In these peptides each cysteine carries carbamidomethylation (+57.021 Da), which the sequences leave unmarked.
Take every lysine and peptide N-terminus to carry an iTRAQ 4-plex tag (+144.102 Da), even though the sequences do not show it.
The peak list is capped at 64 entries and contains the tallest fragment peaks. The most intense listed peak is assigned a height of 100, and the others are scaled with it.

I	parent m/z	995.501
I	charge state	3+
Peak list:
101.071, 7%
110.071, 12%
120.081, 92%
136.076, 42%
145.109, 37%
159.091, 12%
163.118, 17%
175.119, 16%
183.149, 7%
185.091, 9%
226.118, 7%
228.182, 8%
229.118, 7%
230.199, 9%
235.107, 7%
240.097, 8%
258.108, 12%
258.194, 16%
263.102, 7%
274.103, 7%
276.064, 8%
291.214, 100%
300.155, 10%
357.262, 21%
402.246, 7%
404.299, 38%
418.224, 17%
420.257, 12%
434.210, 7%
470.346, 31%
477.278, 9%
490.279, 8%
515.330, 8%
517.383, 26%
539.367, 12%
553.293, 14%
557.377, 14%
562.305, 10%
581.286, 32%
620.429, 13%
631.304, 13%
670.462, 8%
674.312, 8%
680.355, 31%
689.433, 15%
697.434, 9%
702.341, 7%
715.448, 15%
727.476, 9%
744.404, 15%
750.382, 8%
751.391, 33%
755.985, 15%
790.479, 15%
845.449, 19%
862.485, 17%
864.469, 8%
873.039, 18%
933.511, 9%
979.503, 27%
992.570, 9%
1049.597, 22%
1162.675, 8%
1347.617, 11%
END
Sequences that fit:
1) IVLSTGM[+15.9949]ADDDSFFYLGTTTGDILK, firm, 99%
Calculated mass: 2983.4980 Da | Explained intensity: 56% | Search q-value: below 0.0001 | Observed mass: 2983.481 Da | Residues the ladder does not order: T5-G6, D9-Y15, G21-D22
Assignments:
  120.08 immonium F
  136.08 immonium Y
  145.11 whole tag
  229.12 int(DI)
  230.20 a1
  235.11 int(SF)
  258.19 b1
  274.10 int(TGD)
  291.21 y1
  357.26 b2
  404.30 y2
  470.35 b3
  517.38 y3
  539.37 b4-H2O
  557.38 b4
  689.43 y5
  697.43 b6-H2O
  715.45 b6
  790.48 y6
  845.45 y14-NH3++
  862.49 b7
  933.51 b8
  992.57 y8
  1049.60 y9
  1162.68 y10
  1347.62 b12-H2O

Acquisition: Sampled organism(s): Mus musculus. The sample: material: sperm; itraq mix: Cmtm4 knockout and wild type. Protein cleavage by trypsin. MS instrument: Q Exactive.